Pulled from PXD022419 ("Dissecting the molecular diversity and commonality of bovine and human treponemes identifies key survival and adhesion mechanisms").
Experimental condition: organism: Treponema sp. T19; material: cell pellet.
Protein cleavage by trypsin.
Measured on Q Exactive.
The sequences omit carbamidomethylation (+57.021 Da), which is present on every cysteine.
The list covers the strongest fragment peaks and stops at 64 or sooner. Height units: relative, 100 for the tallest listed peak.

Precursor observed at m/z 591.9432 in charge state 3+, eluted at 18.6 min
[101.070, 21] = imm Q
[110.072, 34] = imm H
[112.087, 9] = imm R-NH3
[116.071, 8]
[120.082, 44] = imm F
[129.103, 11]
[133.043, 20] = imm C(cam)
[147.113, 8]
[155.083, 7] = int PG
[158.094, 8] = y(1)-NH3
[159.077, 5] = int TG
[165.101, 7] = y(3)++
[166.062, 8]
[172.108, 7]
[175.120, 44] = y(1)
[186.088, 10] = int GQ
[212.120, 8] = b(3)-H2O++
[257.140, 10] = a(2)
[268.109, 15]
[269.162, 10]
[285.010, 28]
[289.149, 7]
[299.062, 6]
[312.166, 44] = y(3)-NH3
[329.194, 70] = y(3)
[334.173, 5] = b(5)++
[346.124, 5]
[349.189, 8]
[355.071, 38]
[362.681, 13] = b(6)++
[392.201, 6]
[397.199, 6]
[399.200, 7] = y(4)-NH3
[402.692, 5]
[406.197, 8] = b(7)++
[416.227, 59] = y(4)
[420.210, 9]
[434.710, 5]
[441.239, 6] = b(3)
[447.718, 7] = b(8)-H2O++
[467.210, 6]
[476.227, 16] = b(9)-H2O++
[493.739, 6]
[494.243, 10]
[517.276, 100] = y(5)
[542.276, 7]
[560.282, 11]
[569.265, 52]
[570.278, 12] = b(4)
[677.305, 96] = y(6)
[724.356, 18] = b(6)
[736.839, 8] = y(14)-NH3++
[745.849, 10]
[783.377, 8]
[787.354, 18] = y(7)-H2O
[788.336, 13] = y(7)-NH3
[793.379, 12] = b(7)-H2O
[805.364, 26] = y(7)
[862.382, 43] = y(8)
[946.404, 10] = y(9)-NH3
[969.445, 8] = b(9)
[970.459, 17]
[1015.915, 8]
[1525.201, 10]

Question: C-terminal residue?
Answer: Arginine, i.e. R.

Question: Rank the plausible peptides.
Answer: FHREPGSTGQCTSPGR (0.99)